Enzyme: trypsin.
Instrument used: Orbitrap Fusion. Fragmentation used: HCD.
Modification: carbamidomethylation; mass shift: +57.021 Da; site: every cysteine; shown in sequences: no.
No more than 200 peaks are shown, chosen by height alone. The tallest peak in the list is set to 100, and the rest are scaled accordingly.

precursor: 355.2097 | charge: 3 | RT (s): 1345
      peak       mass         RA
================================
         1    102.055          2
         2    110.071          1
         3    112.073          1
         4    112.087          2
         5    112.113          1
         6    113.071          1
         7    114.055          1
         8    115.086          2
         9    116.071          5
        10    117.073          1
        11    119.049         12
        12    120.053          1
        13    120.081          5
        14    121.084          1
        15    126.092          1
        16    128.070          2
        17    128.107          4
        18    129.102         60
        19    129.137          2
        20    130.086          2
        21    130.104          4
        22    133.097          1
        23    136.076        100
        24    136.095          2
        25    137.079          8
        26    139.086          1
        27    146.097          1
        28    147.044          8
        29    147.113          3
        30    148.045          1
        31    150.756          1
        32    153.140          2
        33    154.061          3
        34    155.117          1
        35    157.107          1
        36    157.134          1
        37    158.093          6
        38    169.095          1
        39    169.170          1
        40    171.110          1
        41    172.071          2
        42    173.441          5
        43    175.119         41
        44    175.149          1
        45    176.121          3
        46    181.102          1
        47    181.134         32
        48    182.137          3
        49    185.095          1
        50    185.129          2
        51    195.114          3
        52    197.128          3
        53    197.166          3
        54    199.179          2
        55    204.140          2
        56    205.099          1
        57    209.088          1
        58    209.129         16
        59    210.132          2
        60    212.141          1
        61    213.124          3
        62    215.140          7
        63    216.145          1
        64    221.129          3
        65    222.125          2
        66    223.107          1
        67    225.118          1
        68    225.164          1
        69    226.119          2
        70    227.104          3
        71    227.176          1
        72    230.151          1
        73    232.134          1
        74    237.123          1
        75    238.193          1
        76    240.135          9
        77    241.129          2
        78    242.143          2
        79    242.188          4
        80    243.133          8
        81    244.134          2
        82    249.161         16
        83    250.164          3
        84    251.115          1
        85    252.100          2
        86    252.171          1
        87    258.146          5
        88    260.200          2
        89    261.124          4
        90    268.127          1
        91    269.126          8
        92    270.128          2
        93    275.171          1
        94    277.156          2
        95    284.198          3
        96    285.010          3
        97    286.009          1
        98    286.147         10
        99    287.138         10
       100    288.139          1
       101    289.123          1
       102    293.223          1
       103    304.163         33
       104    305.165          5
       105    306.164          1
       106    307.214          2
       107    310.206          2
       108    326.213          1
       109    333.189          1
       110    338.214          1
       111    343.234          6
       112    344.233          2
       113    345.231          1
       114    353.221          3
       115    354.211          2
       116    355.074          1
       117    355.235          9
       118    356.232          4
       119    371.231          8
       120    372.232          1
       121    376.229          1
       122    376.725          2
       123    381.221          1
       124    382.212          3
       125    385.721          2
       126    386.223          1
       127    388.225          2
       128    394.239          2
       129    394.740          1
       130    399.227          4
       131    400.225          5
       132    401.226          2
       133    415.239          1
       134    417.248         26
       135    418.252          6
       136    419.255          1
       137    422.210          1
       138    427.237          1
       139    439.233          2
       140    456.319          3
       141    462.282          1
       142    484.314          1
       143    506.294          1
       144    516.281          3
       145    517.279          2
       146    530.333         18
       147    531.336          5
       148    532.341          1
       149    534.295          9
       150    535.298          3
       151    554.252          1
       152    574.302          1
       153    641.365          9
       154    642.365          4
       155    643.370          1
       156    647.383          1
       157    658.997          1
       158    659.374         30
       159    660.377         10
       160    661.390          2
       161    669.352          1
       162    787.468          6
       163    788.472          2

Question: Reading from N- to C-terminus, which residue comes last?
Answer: Arginine [R].

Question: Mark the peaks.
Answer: 175.119 (y1 +R); 304.163 (y2 +E); 417.248 (y3 +I); 209.129 (y3²⁺); 530.333 (y4 +I); 659.374 (y5 +E); 787.468 (y6 +K); 394.239 (y6²⁺); 277.156 (b2 +YI); 534.295 (b4 +KE); 647.383 (b5 +I); 157.107 (y1-H2O); 158.093 (y1-NH3); 287.138 (y2-NH3); 400.225 (y3-NH3); 641.365 (y5-H2O); 385.721 (y6-NH3²⁺); 388.225 (b3-NH3); 516.281 (b4-H2O); 249.161 (a2); 199.179 (internal-II-CO); 215.140 (internal-EI-CO); 227.176 (internal-II); 230.151 (internal-KE-CO); 240.135 (internal-KE-H2O); 242.188 (internal-IK); 243.133 (internal-EI); 258.146 (internal-KE); 353.221 (internal-IKE-H2O); 371.231 (internal-IKE); 484.314 (internal-IKEI); 102.055 (imm. E); 112.087 (imm. R-NH3); 136.076 (imm. Y); 137.079 (imm. Y 13C); 176.121 (y1 13C); 216.145 (internal-EI-CO 13C); 250.164 (a2 13C); 288.139 (y2-NH3 13C); 305.165 (y2 13C); 372.232 (internal-IKE 13C); 386.223 (y6-NH3²⁺ 13C); 394.740 (y6²⁺ 13C); 401.226 (y3-NH3 13C); 418.252 (y3 13C); 419.255 (y3 13C2); 531.336 (y4 13C); 532.341 (y4 13C2); 535.298 (b4 13C); 642.365 (y5-H2O 13C); 643.370 (y5-H2O 13C2); 660.377 (y5 13C); 788.472 (y6 13C)

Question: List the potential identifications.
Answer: YIKEIIER
Probability: 0.99
Other candidates: n/a

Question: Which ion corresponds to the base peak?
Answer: The identity of the m/z 136.076 peak is imm. Y: the immonium ion of tyrosine.

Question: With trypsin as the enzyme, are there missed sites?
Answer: 1: after K3.

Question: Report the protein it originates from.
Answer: Metallo-beta-lactamase domain protein (fprA, D5RFV7), residues 234 to 241.

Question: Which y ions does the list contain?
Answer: y1, y2, y3, y4, y5 and y6.